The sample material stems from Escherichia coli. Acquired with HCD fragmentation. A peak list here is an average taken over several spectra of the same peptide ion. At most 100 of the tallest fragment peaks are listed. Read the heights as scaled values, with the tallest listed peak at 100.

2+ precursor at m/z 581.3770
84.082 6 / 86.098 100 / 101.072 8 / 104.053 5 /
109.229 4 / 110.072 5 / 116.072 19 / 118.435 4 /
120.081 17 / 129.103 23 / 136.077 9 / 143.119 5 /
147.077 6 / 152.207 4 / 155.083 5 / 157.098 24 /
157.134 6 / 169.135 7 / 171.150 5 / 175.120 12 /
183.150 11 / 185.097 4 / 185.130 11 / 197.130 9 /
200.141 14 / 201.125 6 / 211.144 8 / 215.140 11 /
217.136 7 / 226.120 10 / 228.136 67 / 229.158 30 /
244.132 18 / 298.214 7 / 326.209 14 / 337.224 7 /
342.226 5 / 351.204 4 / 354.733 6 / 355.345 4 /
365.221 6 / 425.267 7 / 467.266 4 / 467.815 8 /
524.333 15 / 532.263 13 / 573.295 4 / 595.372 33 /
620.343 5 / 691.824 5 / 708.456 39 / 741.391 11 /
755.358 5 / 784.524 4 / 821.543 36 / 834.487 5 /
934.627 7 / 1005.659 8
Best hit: (carb)-LAILLAVLHR 0.99
Calculated monoisotopic mass: 1160.7394 Da | Matched intensity: 58% | Bonds covered: 8 of 9 | From protein: DNA repair protein RadA (radA, P24554) | Residues: 338-347
Matched peaks:
86.098,immonium L/I
110.072,immonium H
129.103,a1
157.098,b1
157.134,internal-AI-28
175.120,y1
185.130,internal-AI
200.141,a2
228.136,b2
298.214,internal-AIL
354.733,y6^2
425.267,y3
467.815,y8^2
524.333,y4
595.372,y5
708.456,y6
821.543,y7
934.627,y8
1005.659,y9